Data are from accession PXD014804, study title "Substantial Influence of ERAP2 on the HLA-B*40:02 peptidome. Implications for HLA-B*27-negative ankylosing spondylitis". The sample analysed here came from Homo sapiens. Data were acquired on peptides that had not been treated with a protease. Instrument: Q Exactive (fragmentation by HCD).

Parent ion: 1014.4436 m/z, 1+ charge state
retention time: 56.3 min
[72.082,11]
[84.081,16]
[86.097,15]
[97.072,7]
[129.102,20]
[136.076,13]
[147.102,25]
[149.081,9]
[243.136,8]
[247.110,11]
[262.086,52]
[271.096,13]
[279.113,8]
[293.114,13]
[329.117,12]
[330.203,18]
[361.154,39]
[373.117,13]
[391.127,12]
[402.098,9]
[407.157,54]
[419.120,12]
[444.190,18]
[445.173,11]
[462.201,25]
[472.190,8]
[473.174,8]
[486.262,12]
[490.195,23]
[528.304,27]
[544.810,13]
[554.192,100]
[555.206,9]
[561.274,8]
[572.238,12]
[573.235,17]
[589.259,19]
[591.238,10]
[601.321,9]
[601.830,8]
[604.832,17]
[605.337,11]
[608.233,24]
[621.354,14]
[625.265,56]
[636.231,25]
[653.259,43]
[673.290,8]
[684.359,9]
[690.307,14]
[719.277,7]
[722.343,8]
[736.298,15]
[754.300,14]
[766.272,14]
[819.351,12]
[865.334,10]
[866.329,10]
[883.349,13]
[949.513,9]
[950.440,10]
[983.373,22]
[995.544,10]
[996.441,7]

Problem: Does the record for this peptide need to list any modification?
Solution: Yes, the following: oxidation on M4.

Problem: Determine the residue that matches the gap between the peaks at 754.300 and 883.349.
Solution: Here the gap is 129.049, a match for glutamate (E) with its residue mass of 129.043.

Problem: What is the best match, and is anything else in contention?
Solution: YENM(ox)VTEI 99%

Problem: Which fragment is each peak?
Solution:
y6: 722.343
b2: 293.114
b3: 407.157
b4: 554.192
b5: 653.259
b6: 754.300
b7: 883.349
y2-H2O: 243.136
b4-CH4SO: 490.195
b5-CH4SO: 589.259
b5-NH3: 636.231
b6-CH4SO: 690.307
b6-H2O: 736.298
b7-CH4SO: 819.351
b7-H2O: 865.334
b7-NH3: 866.329
a5: 625.265
prec-H2O: 996.441
internal NM(ox)V: 361.154
internal ENM(ox)-H2O: 373.117
internal ENM(ox): 391.127
internal NM(ox)VT: 462.201
Imm-V: 72.082
Imm-L/I: 86.097
Imm-Y: 136.076

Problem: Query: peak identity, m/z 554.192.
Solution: The identity of the m/z 554.192 peak is b4: the first 4 residues (YENM), charge 1+.

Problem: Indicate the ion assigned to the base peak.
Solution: Peak m/z 554.192 -> b4: the first 4 residues (YENM), charge 1+.

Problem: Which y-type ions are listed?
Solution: y6.

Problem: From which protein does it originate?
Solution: UV excision repair protein RAD23 homolog B (RAD23B, P54727), residues 190 to 197.